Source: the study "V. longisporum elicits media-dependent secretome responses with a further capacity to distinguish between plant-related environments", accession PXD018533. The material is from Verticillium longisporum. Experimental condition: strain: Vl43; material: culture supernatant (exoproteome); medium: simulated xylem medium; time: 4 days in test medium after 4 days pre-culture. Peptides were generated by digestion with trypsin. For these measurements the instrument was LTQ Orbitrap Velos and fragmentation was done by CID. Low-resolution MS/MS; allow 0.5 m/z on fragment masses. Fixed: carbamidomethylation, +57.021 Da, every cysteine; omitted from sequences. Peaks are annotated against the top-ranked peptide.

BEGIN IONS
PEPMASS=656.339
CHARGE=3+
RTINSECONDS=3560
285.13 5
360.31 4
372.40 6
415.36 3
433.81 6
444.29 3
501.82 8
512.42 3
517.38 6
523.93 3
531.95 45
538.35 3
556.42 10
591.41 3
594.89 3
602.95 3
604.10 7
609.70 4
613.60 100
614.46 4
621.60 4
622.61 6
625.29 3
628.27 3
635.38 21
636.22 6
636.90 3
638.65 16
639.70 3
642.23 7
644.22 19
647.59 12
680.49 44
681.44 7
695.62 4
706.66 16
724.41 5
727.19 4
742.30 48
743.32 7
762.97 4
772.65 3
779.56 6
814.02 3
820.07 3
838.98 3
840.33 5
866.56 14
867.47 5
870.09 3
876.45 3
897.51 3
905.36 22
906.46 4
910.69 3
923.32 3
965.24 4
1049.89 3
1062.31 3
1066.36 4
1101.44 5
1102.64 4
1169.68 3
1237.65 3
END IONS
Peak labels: y(4) (517.38); y(9)^2 (531.95); b(5)-H2O (538.35); b(5) (556.42); y(10)^2 (613.60); b(11)-H2O^2 (635.38); b(11)^2 (644.22); y(5) (680.49); y(5) isotope (681.44); y(11)^2 (706.66); b(6) (742.30); b(6) isotope (743.32); y(12)^2 (762.97); y(6) (779.56); y(7) (866.56); y(7) isotope (867.47); b(7) (905.36); b(7) isotope (906.46)
Interpretation: SQNLLWYPVSVYDNIR (99%)
Modified residues: none
Explained intensity: 66%
Bond coverage: 8 of 15
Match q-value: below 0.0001
Neutral mass: 1965.995 Da
Order not shown by the fragments: S1-L4, P8-V9, D13-R16